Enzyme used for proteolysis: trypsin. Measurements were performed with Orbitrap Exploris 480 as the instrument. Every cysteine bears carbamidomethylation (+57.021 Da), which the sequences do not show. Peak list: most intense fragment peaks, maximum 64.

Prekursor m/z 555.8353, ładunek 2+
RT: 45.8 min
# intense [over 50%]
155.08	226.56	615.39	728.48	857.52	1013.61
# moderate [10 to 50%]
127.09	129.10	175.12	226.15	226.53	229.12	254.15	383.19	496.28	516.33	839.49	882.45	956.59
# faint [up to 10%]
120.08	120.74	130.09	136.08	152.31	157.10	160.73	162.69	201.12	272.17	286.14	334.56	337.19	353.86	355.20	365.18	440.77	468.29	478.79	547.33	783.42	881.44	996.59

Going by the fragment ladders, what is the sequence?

Charge 2+ and m/z 555.8353 put the neutral mass of the precursor at 1109.656 Da.

y ions: C-terminus first, starting mass water plus a proton (19.018):
y1 175.12: +156.10 = R
y? 516.33: +341.21 = a gap, not read here
y? 615.39: +99.06 = V
y? 728.48: +113.09 = L/I
y? 857.52: +129.04 = E
y? 956.59: +99.07 = V
y? 1013.61: +57.02 = G
What remains between the final y ion and the whole peptide (MH+)? 97.05 = P

b ions read from the N-terminal end; the starting point is a proton (1.007):
b2 155.08: +154.07 = a gap, perhaps G + P
b3 254.15: +99.07 = V
b4 383.19: +129.04 = E
b5 496.28: +113.09 = L/I

That gives PGVELV[gap 341.21]R; these steps do not settle the rest. L = Leu or Ile.

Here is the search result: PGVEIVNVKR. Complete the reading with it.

341.21: NVK, 341.206 by calculation
Calculated mass 1109.656 Da; observed 1109.656 Da.

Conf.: firm, 99%
Assigned peaks:
m/z 127.09: a2
m/z 129.10: int(GV-CO)
m/z 155.08: b2
m/z 157.10: int(GV)
m/z 175.12: y1
m/z 201.12: int(VE-CO)
m/z 226.15: a3
m/z 229.12: int(VE)
m/z 254.15: b3
m/z 286.14: int(GVE)
m/z 355.20: a4
m/z 365.18: b4-H2O
m/z 383.19: b4
m/z 468.29: a5
m/z 478.79: y8 2+
m/z 496.28: b5
m/z 516.33: y4
m/z 615.39: y5
m/z 728.48: y6
m/z 857.52: y7
m/z 956.59: y8
m/z 996.59: y9-NH3
m/z 1013.61: y9